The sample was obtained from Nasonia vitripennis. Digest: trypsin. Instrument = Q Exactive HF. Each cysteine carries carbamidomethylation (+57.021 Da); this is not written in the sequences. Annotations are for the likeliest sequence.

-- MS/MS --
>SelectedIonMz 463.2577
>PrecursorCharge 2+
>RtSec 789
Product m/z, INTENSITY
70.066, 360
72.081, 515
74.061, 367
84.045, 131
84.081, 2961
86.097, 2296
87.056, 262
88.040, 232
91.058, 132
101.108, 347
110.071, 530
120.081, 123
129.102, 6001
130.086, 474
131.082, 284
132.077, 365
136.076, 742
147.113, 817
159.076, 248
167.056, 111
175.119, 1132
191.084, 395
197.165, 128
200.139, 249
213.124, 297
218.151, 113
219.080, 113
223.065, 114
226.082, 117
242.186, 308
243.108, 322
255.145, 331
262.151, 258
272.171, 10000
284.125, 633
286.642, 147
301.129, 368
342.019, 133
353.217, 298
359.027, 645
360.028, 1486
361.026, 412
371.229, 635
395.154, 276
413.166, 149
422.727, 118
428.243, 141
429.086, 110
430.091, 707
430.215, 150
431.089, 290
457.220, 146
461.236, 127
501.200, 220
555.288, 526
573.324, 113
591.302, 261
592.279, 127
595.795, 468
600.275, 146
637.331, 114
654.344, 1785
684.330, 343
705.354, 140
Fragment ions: 272.171 is y(2) | 84.081 is K-NH3 immonium | 86.097 is L/I immonium | 654.344 is b(6) | 175.119 is y(1) | 371.229 is b(3) | 284.125 is internal PAD | 555.288 is y(5) | 70.066 is P immonium | 101.108 is a(1) | 684.330 is y(6) | 255.145 is y(2)-NH3 | 242.186 is b(2) | 353.217 is b(3)-H2O | 88.040 is D immonium | 413.166 is internal EPAD | 84.045 is E-H2O immonium
Peptide call: KIEPADPR
How sure: secure
Modified residues: none
Share of listed intensity explained: 53%
Protein: Tetratricopeptide SHNi-TPR domain-containing protein (100121842, A0A7M7GFB5)
Position in protein: 268-275
Species: Nasonia vitripennis